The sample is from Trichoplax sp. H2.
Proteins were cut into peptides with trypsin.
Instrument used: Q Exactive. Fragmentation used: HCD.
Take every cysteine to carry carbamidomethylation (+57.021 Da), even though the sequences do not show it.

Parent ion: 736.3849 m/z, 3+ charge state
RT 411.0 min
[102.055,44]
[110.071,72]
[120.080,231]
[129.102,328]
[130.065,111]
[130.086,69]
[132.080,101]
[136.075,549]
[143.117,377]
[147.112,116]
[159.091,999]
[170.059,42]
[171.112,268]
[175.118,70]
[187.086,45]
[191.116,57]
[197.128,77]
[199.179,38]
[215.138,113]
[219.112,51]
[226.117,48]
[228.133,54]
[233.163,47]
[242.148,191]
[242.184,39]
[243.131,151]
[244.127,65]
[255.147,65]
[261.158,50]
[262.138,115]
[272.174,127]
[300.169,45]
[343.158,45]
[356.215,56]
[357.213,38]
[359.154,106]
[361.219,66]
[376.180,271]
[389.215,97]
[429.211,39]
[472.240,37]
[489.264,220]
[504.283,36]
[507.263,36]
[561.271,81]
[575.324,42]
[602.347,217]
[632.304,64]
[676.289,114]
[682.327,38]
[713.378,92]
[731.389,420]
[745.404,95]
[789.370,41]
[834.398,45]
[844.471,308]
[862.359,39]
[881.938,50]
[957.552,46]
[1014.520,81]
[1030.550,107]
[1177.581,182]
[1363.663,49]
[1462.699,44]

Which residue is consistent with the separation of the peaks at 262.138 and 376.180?
The gap comes to 114.042. The residue that fits is asparagine (N), residue mass 114.043.

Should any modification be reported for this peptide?
No reportable modification.

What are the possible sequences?
GLAFIKDPDGYWIEILNDK, secure

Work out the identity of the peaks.
159.091	immonium W
136.075	immonium Y
731.389	y6
143.117	a2
129.102	y1-H2O
844.471	y7
376.180	y3
171.112	b2
120.080	immonium F
489.264	y4
602.347	y5
242.148	b3
1177.581	b11
243.131	IE internal
272.174	WI-CO internal
147.112	y1
262.138	y2
215.138	IE-CO internal
1030.550	y8
359.154	y3-NH3
389.215	b4
713.378	y6-H2O
1014.520	b10
130.086	y1-NH3
361.219	a4
244.127	y2-H2O
191.116	AF-CO internal
356.215	IEI internal
228.133	LN internal
219.112	AF internal
261.158	FI internal
1363.663	b12
233.163	FI-CO internal
343.158	LND internal
300.169	WI internal
102.055	immonium E
1462.699	y12
789.370	y13^2
429.211	WIE internal
242.184	IK internal
357.213	IKD internal
682.327	b12^2
472.240	y4-NH3
507.263	y8-NH3^2